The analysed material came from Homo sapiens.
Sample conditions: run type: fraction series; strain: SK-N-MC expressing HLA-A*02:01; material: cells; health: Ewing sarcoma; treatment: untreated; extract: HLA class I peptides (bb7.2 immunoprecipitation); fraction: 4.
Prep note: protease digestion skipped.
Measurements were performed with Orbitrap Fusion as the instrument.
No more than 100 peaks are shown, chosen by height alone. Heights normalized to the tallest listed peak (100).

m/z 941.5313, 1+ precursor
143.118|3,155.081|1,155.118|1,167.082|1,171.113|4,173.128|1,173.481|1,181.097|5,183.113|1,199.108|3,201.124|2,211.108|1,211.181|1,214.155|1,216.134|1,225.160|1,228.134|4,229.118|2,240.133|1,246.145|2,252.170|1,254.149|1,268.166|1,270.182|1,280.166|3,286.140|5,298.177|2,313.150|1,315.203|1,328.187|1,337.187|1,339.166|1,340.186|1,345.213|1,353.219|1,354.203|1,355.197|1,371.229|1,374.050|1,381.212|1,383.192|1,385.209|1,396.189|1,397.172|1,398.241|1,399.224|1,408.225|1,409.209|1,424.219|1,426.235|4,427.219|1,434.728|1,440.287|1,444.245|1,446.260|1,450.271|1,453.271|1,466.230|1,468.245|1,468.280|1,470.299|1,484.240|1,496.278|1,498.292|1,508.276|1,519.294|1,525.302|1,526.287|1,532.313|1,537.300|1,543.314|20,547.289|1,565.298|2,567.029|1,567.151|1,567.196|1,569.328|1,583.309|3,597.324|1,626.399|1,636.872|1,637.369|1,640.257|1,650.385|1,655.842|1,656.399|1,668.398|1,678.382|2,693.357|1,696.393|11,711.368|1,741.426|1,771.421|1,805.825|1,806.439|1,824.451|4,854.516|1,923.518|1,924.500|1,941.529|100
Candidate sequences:
#1 GLDIPTVQV (99%)
Molecular formula: C42H72N10O14
Theoretical neutral mass: 940.5229 Da
Mass error: +1.1 ppm
Explained intensity: 87%
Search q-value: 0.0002
Protein match: Probable ATP-dependent RNA helicase DDX49 (DDX49, Q9Y6V7)
Protein positions: 311-319
Observed mass: 940.524 Da
Order not shown by the fragments: G1-L2
Peak labels: 941.53 parent; 543.31 y(5); 696.39 b(7); 286.14 b(3); 181.10 int PT-H2O; 824.45 b(8); 171.11 b(2); 426.24 int PTVQ; 228.13 y(2)-H2O; 280.17 int PTV-H2O; 143.12 a(2); 199.11 int PT; 678.38 b(7)-H2O; 229.12 int LD; 298.18 int PTV; 201.12 int TV; 246.15 y(2); 371.23 a(4); 345.21 y(3); 923.52 parent-H2O; 526.29 y(5)-NH3; 399.22 b(4); 183.11 int TV-H2O; 597.32 b(6); 668.40 a(7); 656.40 y(6); 525.30 y(5)-H2O; 173.13 int TV-CO; 468.28 a(5); 771.42 y(7); 496.28 b(5); 924.50 parent-NH3; 427.22 int DIPT; 806.44 b(8)-H2O; 381.21 b(4)-H2O; 446.26 y(4); 569.33 a(6)